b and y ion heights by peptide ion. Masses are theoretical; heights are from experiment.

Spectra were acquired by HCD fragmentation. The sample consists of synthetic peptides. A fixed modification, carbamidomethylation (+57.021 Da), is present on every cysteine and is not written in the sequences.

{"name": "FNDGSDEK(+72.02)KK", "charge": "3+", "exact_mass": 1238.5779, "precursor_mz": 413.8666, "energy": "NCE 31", "x": [978.474,863.447,806.425,719.393,636.226,604.366,546.762,489.741,483.196,475.324,432.227,403.716,360.200,275.208,262.119,238.166,147.113], "ab": [20,169,74,98,9,59,243,352,8,84,465,100,190,73,177,9,1000], "label": ["y8","y7","y6","y5","b6","y4","y9++","y8++","b8++","y3","y7++","y6++","y5++","y2","b2","y3++","y1"]}

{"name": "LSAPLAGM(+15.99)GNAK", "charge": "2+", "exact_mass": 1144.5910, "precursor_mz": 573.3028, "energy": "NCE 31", "x": [1032.514,999.493,945.482,928.456,874.445,777.392,664.308,610.356,593.271,553.334,536.250,482.297,473.245,437.726,389.200,369.213,332.193,218.150,201.123,147.113], "ab": [77,27,87,36,610,333,931,4,345,40,61,28,152,1000,102,137,7,167,414,326], "label": ["y11","b11","y10","b10","y9","y8","y7","b7","y6","b6","y5","b5","y10++","y9++","y8++","b4","y3","y2","b2","y1"]}

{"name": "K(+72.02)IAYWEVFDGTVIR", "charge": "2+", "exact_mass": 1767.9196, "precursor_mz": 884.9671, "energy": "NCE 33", "x": [1384.690,1221.626,1035.547,863.430,385.245,314.207,288.203,175.119], "ab": [96,1000,373,67,365,101,74,232], "label": ["y11","y10","y9","b6","b3","b2","y2","y1"]}

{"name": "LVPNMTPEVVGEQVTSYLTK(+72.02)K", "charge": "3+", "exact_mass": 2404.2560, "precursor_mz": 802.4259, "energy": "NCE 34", "x": [1325.695,1268.673,1139.631,1137.597,1011.572,981.507,912.504,882.439,811.456,724.424,656.344,561.361,448.277,347.229,213.160,147.113], "ab": [286,80,218,96,297,89,1000,71,506,250,108,256,494,589,220,315], "label": ["y11","y10","y9","b11","y8","b9","y7","b8","y6","y5","b6","y4","y3","y2","b2","y1"]}

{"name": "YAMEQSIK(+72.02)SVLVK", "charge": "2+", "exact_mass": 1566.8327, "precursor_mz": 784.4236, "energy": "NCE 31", "x": [1404.777,1202.699,1110.514,1073.656,945.598,858.566,745.482,711.371,710.281,667.373,623.249,605.295,545.366,495.191,458.334,373.245,366.148,359.265,246.181,235.108,147.113], "ab": [14,62,45,125,263,214,140,49,16,39,70,24,325,160,54,29,87,233,354,1000,587], "label": ["y12","y10","b9","y9","y8","y7","y6","b12++","b6","y11++","b5","b10++","y5","b4","y4","y6++","b3","y3","y2","b2","y1"]}

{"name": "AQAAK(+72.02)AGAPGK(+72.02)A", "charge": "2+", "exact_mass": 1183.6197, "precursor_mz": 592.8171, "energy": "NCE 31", "x": [1095.579,895.463,843.457,741.389,670.352,643.341,613.330,572.304,542.293,515.282,448.235,444.245,422.232,419.725,371.198,347.193,342.177,335.680,290.171,271.140,200.103], "ab": [1,25,14,312,111,37,132,53,196,60,25,1000,3,6,69,156,103,12,214,217,200], "label": ["b11","b10","y8","b8","b7","y7","b6","y6","b5","y5","b10++","y4","y8++","b9++","b8++","y3","b4","b7++","y2","b3","b2"]}

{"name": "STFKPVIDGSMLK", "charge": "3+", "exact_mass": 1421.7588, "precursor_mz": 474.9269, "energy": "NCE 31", "x": [1087.618,1032.536,959.523,945.504,862.470,773.456,763.402,660.372,650.318,617.847,561.303,544.313,535.291,516.772,480.265,478.269,464.250,431.739,391.237,336.155,330.689,325.663,281.155,260.197,232.629,189.087,147.113], "ab": [5,5,446,4,10,58,296,708,1000,118,182,119,380,2,233,101,54,44,124,38,11,32,73,285,19,427,791], "label": ["y10","b10","y9","b9","y8","b7","y7","b6","y6","y11++","b5","y10++","y5","b10++","y9++","y4","b4","y8++","y3","b3","b6++","y6++","b5++","y2","b4++","b2","y1"]}

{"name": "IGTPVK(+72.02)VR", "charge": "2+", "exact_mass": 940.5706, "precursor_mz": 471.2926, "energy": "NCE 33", "x": [828.494,771.472,670.425,668.398,573.372,474.303,386.240,369.213,335.716,334.703,287.190,274.187,272.160,175.119,171.113], "ab": [361,79,1000,21,355,329,35,4,628,5,9,65,70,89,232], "label": ["y7","y6","y5","b6","y4","y3","y6++","b4","y5++","b6++","y4++","y2","b3","y1","b2"]}